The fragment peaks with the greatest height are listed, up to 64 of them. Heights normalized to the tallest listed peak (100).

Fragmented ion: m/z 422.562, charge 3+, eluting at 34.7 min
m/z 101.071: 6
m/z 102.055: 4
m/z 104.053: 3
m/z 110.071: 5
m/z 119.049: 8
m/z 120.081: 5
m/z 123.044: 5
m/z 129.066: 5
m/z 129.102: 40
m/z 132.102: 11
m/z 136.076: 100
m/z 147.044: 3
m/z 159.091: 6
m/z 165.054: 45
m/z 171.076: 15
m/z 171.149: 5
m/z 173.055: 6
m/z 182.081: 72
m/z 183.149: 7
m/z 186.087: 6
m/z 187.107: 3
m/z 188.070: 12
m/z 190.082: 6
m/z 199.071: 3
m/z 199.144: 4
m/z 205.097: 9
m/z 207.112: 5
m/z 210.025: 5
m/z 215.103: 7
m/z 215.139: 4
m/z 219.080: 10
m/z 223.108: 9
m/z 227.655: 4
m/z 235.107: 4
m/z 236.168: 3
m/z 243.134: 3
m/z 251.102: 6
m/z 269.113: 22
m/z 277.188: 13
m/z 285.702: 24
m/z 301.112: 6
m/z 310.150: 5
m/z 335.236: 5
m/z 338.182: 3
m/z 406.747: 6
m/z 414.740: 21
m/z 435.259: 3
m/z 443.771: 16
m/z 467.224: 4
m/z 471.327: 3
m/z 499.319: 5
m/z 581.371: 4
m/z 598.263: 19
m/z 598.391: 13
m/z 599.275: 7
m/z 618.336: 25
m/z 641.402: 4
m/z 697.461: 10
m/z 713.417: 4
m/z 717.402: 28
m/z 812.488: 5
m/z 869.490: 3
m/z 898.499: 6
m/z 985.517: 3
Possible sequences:
1. KKEIVVDGQSY: 99%
Mods: none | Bond coverage: 8 of 10 | Measured neutral mass: 1264.664 Da | Stretches of unproven order: E3-I4
Peak identities: 101.071 = Imm-Q, 102.055 = Imm-E, 129.102 = b(2) 2+, 136.076 = Imm-Y, 182.081 = y(1), 251.102 = y(2)-H2O, 269.113 = y(2), 301.112 = int(DGQ), 406.747 = b(7) 2+, 435.259 = b(8) 2+, 471.327 = a(4), 499.319 = b(4), 581.371 = b(5)-NH3, 598.391 = b(5), 697.461 = b(6), 812.488 = b(7)

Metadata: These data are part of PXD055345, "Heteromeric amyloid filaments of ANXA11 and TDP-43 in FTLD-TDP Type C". This one is from Homo sapiens. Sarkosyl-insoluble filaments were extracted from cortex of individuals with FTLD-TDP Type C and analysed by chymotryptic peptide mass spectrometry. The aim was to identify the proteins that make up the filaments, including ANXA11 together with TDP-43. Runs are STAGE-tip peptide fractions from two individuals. Protease used: chymotrypsin. The peptide ions were fragmented by HCD; the mass spectrometer was Q Exactive Plus.